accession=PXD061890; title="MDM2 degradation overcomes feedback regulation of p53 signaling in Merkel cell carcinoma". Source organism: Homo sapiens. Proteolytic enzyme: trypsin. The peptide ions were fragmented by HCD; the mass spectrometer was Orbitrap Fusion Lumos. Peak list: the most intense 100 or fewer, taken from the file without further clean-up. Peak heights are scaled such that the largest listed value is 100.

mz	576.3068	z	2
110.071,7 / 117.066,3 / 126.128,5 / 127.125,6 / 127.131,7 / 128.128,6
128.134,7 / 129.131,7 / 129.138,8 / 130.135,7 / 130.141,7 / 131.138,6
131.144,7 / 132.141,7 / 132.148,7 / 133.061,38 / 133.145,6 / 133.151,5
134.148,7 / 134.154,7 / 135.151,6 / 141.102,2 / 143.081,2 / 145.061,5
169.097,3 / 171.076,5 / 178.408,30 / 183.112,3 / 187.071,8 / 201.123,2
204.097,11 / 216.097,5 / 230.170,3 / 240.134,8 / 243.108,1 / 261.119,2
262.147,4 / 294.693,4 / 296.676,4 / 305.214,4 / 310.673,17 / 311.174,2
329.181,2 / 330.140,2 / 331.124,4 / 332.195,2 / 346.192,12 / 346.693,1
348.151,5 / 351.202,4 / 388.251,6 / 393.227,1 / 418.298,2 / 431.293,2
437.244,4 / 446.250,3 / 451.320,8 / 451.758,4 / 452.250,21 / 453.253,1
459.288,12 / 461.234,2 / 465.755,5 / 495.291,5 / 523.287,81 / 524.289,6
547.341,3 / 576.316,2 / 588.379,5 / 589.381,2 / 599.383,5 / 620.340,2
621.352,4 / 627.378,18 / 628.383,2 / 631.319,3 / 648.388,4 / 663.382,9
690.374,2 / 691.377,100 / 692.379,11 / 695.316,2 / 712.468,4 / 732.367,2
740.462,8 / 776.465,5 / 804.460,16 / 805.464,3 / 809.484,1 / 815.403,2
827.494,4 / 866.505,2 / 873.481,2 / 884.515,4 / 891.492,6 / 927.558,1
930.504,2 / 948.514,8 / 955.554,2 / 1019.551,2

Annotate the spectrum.
204.097  y2 +AN
261.119  y3 +G
348.151  y4 +S
461.234  y5 +L
452.250  b1 +[TMTpro]-M[Oxidation]
523.287  b2 +A
620.340  b3 +P
691.377  b4 +A
804.460  b5 +L
891.492  b6 +S
948.514  b7 +G
1019.551  b8 +A
187.071  y2-NH3
243.108  y3-H2O
330.140  y4-H2O
331.124  y4-NH3
459.288  b2-CH4SO
627.378  b4-CH4SO
740.462  b5-CH4SO
827.494  b6-CH4SO
873.481  b6-H2O
884.515  b7-CH4SO
930.504  b7-H2O
955.554  b8-CH4SO
495.291  a2
663.382  a4
776.465  a5
117.066  internal-SG-CO
141.102  internal-AP-CO
145.061  internal-SG
169.097  internal-AP
183.112  internal-LS-H2O
201.123  internal-LS
216.097  internal-SGA
240.134  internal-APA
329.181  internal-ALSG
305.214  intact tag
126.128  tag reporter
127.125  tag reporter
127.131  tag reporter
128.128  tag reporter
128.134  tag reporter
129.131  tag reporter
129.138  tag reporter
130.135  tag reporter
130.141  tag reporter
131.138  tag reporter
131.144  tag reporter
132.141  tag reporter
132.148  tag reporter
133.145  tag reporter
133.151  tag reporter
134.148  tag reporter
134.154  tag reporter
135.151  tag reporter
453.253  b1 13C
524.289  b2 13C
628.383  b4-CH4SO 13C
692.379  b4 13C
805.464  b5 13C

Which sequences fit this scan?
[TMTpro]-M[Oxidation]APALSGAN - 99%

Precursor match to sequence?
With a calculated m/z of 576.3061, the error comes to +1.2 ppm.

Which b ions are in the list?
b1, b2, b3, b4, b5, b6, b7 and b8.

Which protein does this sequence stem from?
Serine/arginine repetitive matrix protein 2 (SRRM2, Q9UQ35), residues 2371 to 2379.